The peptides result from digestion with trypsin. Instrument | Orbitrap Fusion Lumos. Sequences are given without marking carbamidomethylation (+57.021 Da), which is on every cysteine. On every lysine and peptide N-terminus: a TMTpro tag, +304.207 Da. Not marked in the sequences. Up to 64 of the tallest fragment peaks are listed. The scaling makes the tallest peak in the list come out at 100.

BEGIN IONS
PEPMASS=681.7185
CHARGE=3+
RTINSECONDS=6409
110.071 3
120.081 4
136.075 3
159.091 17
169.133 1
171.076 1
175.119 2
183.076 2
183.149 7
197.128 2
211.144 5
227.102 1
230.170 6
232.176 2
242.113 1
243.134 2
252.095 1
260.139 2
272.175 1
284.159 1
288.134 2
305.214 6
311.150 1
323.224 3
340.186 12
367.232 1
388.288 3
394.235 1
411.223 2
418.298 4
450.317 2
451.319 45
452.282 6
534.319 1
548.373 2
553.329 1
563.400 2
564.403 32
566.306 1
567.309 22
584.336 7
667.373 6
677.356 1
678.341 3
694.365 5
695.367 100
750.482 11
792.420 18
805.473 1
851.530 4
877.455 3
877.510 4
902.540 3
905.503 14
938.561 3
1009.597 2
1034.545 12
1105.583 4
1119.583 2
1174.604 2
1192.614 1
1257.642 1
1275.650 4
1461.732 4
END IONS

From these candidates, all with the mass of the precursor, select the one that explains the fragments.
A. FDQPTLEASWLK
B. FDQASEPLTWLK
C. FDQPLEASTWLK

(C)
Tally of matched b and y ions: 7 for A, 8 for B and 14 for C.

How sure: almost certain, 99%
Marked peaks: {"695.367": "b(3)", "451.319": "y(1)", "564.403": "y(2)", "567.309": "b(2)", "792.420": "b(4)", "159.091": "Imm-W", "905.503": "b(5)", "340.186": "internal PLE", "1034.545": "b(6)", "750.482": "y(3)", "183.149": "internal PL-CO", "305.214": "intact tag", "452.282": "b(1)", "667.373": "a(3)", "211.144": "internal PL", "851.530": "y(4)", "877.510": "a(5)", "1275.650": "b(9)-H2O", "120.081": "Imm-F", "1105.583": "b(7)", "1461.732": "b(10)-H2O", "678.341": "b(3)-NH3", "938.561": "y(5)", "1174.604": "b(8)-H2O", "411.223": "internal PLEA", "243.134": "internal LE", "260.139": "internal TW-CO", "1009.597": "y(6)", "288.134": "internal TW", "367.232": "y(3)-NH3++", "1192.614": "b(8)", "677.356": "b(3)-H2O"}